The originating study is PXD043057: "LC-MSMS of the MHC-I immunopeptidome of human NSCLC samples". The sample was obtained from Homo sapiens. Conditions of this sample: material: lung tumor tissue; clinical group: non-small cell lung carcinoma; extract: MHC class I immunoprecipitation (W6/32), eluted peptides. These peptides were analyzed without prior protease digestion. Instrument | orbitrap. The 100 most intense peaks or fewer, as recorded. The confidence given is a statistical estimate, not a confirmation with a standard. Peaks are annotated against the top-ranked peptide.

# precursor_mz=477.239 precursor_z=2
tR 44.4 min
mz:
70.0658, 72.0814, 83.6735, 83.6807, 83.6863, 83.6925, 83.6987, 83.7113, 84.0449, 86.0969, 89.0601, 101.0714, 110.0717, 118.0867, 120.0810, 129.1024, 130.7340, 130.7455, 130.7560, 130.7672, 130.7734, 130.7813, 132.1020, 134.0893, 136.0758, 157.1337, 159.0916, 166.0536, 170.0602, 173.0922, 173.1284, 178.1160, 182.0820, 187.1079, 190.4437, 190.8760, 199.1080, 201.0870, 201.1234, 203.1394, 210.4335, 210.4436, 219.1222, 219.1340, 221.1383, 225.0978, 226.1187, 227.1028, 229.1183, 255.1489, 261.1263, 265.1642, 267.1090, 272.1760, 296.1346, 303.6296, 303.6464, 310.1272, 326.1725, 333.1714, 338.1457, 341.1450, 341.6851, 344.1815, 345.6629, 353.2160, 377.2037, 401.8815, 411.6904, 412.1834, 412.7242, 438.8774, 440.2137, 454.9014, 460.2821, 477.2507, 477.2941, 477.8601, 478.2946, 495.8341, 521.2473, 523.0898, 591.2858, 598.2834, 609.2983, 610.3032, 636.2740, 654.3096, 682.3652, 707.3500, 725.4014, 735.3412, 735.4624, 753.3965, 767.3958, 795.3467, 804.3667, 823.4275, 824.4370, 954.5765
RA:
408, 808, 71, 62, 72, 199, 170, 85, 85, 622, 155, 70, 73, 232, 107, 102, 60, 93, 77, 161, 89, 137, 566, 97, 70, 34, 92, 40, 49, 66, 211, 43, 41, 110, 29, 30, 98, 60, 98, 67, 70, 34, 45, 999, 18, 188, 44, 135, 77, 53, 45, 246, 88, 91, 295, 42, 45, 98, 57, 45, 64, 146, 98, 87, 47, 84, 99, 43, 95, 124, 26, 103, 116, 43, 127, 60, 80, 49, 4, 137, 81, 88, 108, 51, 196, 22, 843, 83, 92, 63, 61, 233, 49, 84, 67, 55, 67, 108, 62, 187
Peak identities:
- 70.0658: immonium P
- 72.0814: immonium V
- 84.0449: immonium Q-NH3
- 86.0969: immonium L/I
- 101.0714: immonium Q
- 110.0717: immonium H
- 132.1020: y1
- 187.1079: int(VS)
- 201.1234: y2-H2O
- 219.1340: y2
- 225.0978: b2
- 226.1187: int(PQ)
- 261.1263: b5²⁺
- 296.1346: b3
- 310.1272: b6-NH3²⁺
- 341.1450: int(PQD)
- 411.6904: b8²⁺
- 412.1834: int(APQD)
- 440.2137: int(PQDV)
- 521.2473: b5
- 636.2740: b6
- 707.3500: a7
- 735.3412: b7
- 804.3667: b8-H2O
Leading candidate: SHAPQDVSL
Certainty: secure
Mods: none; Calculated monoisotopic mass: 952.4614 Da; Explained intensity: 49%; Bond coverage: 6 of 8; From protein: RNA-binding protein 7 (RBM7, Q9Y580); Position in protein: 89-97; Organism: Homo sapiens; Observed mass: 952.463 Da; Stretches of unproven order: S1-H2, P4-Q5